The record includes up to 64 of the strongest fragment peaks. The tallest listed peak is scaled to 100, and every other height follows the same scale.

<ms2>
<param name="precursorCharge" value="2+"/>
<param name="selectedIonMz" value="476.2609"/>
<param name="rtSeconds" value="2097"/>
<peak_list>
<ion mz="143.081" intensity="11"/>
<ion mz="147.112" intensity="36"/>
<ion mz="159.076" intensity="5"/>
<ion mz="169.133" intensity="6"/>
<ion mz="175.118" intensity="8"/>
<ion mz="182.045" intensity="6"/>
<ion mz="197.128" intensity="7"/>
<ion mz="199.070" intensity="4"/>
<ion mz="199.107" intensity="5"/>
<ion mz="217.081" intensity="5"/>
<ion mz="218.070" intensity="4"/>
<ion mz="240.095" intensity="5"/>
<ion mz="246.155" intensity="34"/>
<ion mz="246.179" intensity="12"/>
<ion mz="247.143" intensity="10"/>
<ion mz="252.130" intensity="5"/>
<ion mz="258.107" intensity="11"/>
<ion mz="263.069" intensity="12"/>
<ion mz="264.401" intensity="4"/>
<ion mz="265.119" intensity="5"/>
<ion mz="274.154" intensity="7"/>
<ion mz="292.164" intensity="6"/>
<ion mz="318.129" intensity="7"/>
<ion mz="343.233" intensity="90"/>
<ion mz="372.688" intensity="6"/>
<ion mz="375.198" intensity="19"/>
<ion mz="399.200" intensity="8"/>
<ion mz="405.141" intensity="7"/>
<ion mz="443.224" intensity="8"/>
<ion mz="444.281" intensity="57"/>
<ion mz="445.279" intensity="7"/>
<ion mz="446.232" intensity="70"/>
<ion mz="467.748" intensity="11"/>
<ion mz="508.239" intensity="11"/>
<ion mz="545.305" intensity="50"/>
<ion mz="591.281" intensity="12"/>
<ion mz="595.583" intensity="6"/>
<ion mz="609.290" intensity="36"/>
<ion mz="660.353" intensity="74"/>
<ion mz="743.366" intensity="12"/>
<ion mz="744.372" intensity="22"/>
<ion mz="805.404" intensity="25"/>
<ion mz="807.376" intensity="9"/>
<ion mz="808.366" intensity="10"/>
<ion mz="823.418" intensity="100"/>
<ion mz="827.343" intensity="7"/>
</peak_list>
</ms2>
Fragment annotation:
ion	m/z
y1 +K	147.112
y2 +V	246.179
y3 +P	343.233
y4 +T	444.281
y6 +TD	660.353
y7 +Y	823.418
b2 +KY	292.164
b4 +TD	508.239
b5 +T	609.290
b7 +PV	805.404
b2-H2O	274.154
b3-H2O	375.198
b5-H2O	591.281
precursor-NH3(2+)	467.748
internal PV-CO	169.133
internal PV	197.128
internal TD-H2O	199.070
internal TP	199.107
internal TD	217.081
internal YT	265.119
internal TDT	318.129
Proposed peptide: KYTDTPVK - firm, 98%
Modifications: none
Calculated monoisotopic mass: 950.5073 Da
Bonds covered: 6 of 7
Protein: Acetyl-CoA acetyltransferase (MMINT_15350, R9T7B6)
Position in protein: 230-237
Precursor neutral mass: 950.507 Da

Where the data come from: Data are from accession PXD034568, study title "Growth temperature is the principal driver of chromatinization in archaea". The sample: organism: Methanomassiliicoccus luminyensis; strain: DSM 25720; material: cells; extract: whole cell extract; time: 10 days growth. Proteolysis was carried out with trypsin. The instrument in this experiment was Q Exactive; ions were fragmented by HCD.